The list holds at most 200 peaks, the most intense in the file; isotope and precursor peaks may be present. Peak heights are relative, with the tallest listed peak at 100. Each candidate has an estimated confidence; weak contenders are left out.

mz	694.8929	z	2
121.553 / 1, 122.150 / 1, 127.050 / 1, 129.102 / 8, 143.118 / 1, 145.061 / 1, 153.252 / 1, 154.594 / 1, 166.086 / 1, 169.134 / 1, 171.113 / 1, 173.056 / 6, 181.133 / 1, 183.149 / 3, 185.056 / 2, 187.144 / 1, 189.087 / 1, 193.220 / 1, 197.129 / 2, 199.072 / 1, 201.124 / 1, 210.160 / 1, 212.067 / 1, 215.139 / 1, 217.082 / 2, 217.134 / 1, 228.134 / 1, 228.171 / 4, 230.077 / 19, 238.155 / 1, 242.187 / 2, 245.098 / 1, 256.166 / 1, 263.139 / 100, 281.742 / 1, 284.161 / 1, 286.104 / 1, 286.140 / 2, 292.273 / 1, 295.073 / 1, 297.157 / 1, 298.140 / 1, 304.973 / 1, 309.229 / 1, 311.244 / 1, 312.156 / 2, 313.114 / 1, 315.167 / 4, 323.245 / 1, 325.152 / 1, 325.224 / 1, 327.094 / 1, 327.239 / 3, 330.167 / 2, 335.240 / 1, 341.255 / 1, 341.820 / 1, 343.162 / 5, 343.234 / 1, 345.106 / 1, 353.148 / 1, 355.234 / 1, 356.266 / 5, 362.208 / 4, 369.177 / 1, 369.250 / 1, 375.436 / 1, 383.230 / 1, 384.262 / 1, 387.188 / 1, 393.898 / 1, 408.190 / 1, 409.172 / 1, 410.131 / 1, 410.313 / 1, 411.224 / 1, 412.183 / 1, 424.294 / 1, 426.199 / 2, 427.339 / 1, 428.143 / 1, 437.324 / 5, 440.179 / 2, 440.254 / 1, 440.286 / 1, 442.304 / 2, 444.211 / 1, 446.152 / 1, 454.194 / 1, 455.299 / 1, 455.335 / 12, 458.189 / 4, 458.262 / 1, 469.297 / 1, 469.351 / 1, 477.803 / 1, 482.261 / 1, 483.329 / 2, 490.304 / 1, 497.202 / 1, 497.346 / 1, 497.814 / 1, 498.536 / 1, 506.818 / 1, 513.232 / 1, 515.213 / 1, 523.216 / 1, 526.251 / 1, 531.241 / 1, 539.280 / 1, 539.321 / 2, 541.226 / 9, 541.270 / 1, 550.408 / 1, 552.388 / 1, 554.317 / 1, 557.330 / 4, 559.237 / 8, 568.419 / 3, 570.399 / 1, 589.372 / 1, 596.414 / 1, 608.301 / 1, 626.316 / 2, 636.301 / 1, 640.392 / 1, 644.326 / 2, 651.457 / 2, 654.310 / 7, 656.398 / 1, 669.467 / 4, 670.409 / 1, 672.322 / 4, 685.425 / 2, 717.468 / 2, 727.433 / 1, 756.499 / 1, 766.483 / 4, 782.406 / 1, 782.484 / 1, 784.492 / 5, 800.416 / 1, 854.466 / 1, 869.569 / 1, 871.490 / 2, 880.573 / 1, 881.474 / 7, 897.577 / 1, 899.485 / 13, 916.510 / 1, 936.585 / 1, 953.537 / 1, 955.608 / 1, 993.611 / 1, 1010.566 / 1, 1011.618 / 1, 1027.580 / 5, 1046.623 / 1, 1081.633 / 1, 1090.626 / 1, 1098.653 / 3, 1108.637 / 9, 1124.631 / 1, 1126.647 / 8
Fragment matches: int. GL-CO (143.118); a2 (145.061); y1 (166.086); int. VP-CO (169.134); int. GL (171.113); b2 (173.056); int. TI-CO (187.144); int. DT-CO (189.087); int. VP (197.129); int. DT-H2O (199.072); b3-H2O (212.067); int. TI (215.139); int. DT (217.082); int. GGL (228.134); int. KV (228.171); b3 (230.077); int. IK (242.187); y2 (263.139); int. GLD (286.140); int. LDT-H2O (312.156); a4 (315.167); b4-H2O (325.152); int. KVP (325.224); int. VKV (327.239); int. LDT (330.167); int. IKV (341.255); b4 (343.162); int. TIK (343.234); int. KVK (356.266); y3 (362.208); int. GLDT (387.188); int. VKVP (424.294); b5-H2O (440.179); int. TIKV (442.304); int. KVKV (455.335); b5 (458.189); int. DTIK (458.262); int. IKVK (469.351); y4 (490.304); a6 (531.241); b6-H2O (541.226); b6 (559.237); y5 (589.372); a7 (644.326); b7-H2O (654.310); b7 (672.322); y6 (717.468); b8-H2O (782.406); b8 (800.416); a9 (871.490); b9-H2O (881.474); b9 (899.485); b10 (1027.580); y9 (1046.623); a11 (1098.653); b11-H2O (1108.637); b11 (1126.647)
Call: DGGLDTIKVKVPF (almost certain)
Elemental formula: C64H105N15O19
Theoretical neutral mass: 1387.7711 Da
Precursor error: +0.1 ppm
Explained intensity: 72%
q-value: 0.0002
From protein: Electron transfer flavoprotein subunit beta (etfb-1, Q9TXI4)
Position in protein: 165-177
Residues whose order the peaks leave open: D1-G2

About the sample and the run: The sample originates from Caenorhabditis elegans. Sample conditions: strain: syp-4::ha(ie29); gfp::cosa-1(meIs8); genotype: HA-tagged SYP-4, GFP-tagged COSA-1; material: meiotic nuclei from germline; time: young adult (48 hours after L1); medium: peptone-enriched nematode growth medium with E. coli OP50; treatment: bait: anti-HA antibody (SYP-4::HA); extract: anti-HA immunoprecipitation, in-gel digestion. Proteins were cut into peptides with chymotrypsin.